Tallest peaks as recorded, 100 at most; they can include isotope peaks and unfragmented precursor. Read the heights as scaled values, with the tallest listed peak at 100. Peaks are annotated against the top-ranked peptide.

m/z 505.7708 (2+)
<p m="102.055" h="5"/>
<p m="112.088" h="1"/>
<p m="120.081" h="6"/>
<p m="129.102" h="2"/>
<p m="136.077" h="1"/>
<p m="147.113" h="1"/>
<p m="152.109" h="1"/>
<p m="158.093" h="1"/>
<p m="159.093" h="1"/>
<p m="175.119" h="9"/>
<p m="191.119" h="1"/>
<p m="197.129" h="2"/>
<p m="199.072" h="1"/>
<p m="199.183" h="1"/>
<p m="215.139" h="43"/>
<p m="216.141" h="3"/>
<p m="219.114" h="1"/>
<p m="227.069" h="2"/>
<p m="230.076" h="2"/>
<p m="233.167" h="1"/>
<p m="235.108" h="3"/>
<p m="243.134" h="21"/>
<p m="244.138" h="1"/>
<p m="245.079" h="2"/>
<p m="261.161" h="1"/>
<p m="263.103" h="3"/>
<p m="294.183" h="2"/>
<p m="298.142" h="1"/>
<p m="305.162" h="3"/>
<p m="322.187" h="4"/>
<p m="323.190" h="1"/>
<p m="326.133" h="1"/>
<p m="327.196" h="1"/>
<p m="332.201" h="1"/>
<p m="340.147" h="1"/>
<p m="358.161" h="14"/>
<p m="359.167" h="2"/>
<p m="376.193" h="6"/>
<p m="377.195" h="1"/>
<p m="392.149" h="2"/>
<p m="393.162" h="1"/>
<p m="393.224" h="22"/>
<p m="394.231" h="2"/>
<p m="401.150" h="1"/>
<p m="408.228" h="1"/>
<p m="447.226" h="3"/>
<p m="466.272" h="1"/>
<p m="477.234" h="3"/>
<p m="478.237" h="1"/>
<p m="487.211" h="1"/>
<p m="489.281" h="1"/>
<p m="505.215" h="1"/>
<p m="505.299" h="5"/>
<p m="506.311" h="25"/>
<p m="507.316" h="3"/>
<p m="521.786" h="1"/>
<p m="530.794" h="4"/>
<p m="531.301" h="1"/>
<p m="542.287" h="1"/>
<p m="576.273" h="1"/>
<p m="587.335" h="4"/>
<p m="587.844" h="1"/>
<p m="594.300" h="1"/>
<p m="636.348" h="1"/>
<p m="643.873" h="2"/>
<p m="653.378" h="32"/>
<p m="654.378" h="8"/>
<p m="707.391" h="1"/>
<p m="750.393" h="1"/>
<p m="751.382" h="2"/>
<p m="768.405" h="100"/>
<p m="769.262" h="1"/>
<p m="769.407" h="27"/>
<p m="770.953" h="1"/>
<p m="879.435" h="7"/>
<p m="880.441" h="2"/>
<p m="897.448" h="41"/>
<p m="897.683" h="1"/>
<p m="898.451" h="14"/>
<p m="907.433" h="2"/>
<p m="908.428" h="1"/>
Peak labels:
768.405,y6
215.139,a2
897.448,y7
653.378,y5
769.407,y6 isotope
393.224,y3
243.134,b2
358.161,b3
898.451,y7 isotope
175.119,y1
654.378,y5 isotope
879.435,y7-H2O
120.081,Imm-F
102.055,Imm-E
322.187,y2
305.162,y2-NH3
235.108,int DF-CO
447.226,int DFIA
216.141,a2 isotope
263.103,int DF
394.231,y3 isotope
880.441,y7-H2O isotope
751.382,y6-NH3
245.079,int ED
392.149,int EDF
359.167,b3 isotope
750.393,y6-H2O
219.114,int AF
158.093,y1-NH3
489.281,y4-NH3
233.167,int FI-CO
191.119,int AF-CO
323.190,y2 isotope
244.138,b2 isotope
636.348,y5-NH3
261.161,int FI
340.147,b3-H2O
112.088,Imm-R-NH3
327.196,y5++
Top hit: LEDFIAFR
Assignment confidence: very high, 99%
Mods: none; Molecular formula: C48H71N11O13; Theoretical neutral mass: 1009.5233 Da; Error: +3.7 ppm; Share of listed intensity explained: 82%; Cleavages seen: 6 of 7; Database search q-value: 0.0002; Precursor neutral mass: 1009.527 Da; Order not shown by the fragments: F4-I5

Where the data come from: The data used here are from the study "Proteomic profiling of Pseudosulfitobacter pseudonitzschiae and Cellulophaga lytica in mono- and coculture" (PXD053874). Organisms in this study: Cellulophaga lytica and Pseudosulfitobacter pseudonitzschiae. Recorded for this sample: material: cells from agar colonies; medium: RMAR agar (1.2% agar). The proteins had been digested by trypsin. Acquisition details: instrument Orbitrap Exploris 480, fragmentation HCD.